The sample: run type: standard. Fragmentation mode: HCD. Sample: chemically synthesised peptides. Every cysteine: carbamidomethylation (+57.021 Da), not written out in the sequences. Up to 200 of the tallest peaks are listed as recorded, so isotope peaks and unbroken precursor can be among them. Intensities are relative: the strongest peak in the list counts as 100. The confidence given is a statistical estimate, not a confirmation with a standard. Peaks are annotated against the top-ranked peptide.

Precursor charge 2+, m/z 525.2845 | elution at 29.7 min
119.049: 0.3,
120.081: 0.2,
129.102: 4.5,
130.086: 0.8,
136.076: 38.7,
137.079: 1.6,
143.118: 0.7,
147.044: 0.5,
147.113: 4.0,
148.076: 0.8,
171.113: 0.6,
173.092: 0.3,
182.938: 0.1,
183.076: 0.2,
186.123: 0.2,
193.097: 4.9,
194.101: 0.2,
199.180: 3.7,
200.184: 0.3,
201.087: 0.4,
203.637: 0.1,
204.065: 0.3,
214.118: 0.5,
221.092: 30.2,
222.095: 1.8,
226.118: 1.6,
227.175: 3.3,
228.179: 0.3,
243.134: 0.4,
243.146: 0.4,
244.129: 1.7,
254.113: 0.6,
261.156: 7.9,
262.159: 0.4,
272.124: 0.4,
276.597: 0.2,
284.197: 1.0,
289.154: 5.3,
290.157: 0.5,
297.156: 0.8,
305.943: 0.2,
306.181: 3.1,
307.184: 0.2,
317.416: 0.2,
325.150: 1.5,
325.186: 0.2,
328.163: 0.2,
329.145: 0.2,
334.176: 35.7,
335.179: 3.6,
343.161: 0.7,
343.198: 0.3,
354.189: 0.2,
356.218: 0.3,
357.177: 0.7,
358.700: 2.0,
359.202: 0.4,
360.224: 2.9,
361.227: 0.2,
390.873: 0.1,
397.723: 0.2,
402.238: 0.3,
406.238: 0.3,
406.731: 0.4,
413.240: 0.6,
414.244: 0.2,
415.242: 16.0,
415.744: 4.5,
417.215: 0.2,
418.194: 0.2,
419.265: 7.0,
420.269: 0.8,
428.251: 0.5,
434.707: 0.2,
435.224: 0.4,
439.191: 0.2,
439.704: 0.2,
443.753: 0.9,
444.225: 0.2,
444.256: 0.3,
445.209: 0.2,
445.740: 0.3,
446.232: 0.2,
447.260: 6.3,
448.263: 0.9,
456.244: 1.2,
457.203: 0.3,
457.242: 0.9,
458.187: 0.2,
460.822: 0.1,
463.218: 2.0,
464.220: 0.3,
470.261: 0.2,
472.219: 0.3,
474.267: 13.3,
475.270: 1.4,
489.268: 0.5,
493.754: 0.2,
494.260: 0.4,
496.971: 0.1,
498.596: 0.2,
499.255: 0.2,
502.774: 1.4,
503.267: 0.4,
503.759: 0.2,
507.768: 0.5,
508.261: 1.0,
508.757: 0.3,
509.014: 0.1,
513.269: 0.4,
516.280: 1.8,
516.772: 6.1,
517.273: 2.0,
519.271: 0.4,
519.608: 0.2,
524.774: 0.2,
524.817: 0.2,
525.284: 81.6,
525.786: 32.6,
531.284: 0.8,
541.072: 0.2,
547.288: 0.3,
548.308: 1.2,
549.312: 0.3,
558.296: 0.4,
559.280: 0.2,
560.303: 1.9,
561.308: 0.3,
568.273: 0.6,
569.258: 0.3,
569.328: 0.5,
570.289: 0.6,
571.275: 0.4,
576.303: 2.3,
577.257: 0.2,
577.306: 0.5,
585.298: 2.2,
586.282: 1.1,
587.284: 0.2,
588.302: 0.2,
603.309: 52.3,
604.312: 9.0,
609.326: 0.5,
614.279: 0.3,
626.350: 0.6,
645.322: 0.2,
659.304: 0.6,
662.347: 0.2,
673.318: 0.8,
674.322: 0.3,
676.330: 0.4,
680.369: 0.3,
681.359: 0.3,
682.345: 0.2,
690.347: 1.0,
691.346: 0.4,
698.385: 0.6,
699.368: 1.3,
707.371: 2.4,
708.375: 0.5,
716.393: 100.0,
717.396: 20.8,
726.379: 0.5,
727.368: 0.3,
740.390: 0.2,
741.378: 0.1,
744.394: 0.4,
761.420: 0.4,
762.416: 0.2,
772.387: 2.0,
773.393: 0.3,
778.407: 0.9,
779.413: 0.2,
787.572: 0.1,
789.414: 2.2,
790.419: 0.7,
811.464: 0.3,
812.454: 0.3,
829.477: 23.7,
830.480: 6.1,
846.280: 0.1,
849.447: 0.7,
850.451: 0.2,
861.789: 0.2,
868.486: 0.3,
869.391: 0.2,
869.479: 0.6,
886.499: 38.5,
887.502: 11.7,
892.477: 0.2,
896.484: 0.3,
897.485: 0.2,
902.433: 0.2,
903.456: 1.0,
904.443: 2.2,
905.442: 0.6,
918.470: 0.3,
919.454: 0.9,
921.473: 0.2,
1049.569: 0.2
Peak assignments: 147.113 y(1), 261.156 y(2), 360.224 y(3), 474.267 y(4), 603.309 y(5), 716.393 y(6), 358.700 y(6)^2, 829.477 y(7), 415.242 y(7)^2, 886.499 y(8), 443.753 y(8)^2, 221.092 b(2), 334.176 b(3), 447.260 b(4), 576.303 b(5), 690.347 b(6), 789.414 b(7), 903.456 b(8), 129.102 y(1)-H2O, 130.086 y(1)-NH3, 243.146 y(2)-H2O, 244.129 y(2)-NH3, 343.198 y(3)-NH3, 457.242 y(4)-NH3, 585.298 y(5)-H2O, 586.282 y(5)-NH3, 698.385 y(6)-H2O, 699.368 y(6)-NH3, 811.464 y(7)-H2O, 812.454 y(7)-NH3, 406.238 y(7)-H2O^2, 406.731 y(7)-NH3^2, 868.486 y(8)-H2O, 869.479 y(8)-NH3, 558.296 b(5)-H2O, 673.318 b(6)-NH3, 772.387 b(7)-NH3, 193.097 a(2), 306.181 a(3), 419.265 a(4), 548.308 a(5), 662.347 a(6), 761.420 a(7), 516.280 parent-H2O^2, 516.772 parent-NH3^2, 525.284 parent^2, 143.118 internal-GI-CO, 171.113 internal-GI, 186.123 internal-NV-CO, 199.180 internal-II-CO, 214.118 internal-NV, 227.175 internal-II, 243.134 internal-IE, 284.197 internal-GII, 325.150 internal-ENV-H2O, 328.163 internal-NVN, 343.161 internal-ENV, 356.218 internal-IIE, 357.177 internal-IEN, 413.240 internal-GIIE, 456.244 internal-IENV, 457.203 internal-ENVN, 470.261 internal-IIEN, 136.076 Y immonium, 137.079 Y immonium iso1, 194.101 a(2) iso1, 200.184 internal-II-CO iso1, 222.095 b(2) iso1, 228.179 internal-II iso1, 262.159 y(2) iso1, 307.184 a(3) iso1, 335.179 b(3) iso1, 359.202 y(6)^2 iso1, 361.227 y(3) iso1, 414.244 internal-GIIE iso1, 415.744 y(7)^2 iso1, 420.269 a(4) iso1, 444.256 y(8)^2 iso1, 448.263 b(4) iso1, 475.270 y(4) iso1, 517.273 parent-NH3^2 iso1, 525.786 parent^2 iso1, 549.312 a(5) iso1, 577.306 b(5) iso1, 587.284 y(5)-NH3 iso1, 604.312 y(5) iso1, 674.322 b(6)-NH3 iso1, 691.346 b(6) iso1, 717.396 y(6) iso1, 773.393 b(7)-NH3 iso1, 790.419 b(7) iso1, 830.480 y(7) iso1, 887.502 y(8) iso1
Putative peptide: YGIIENVNK (confidence 0.99)
Formula: C47H76N12O15; Calculated monoisotopic mass: 1048.5553 Da; Precursor mass error: -0.8 ppm; Matched intensity: 93%; Backbone bonds with an ion: 8 of 8; Observed mass: 1048.554 Da; Order taken from the database: none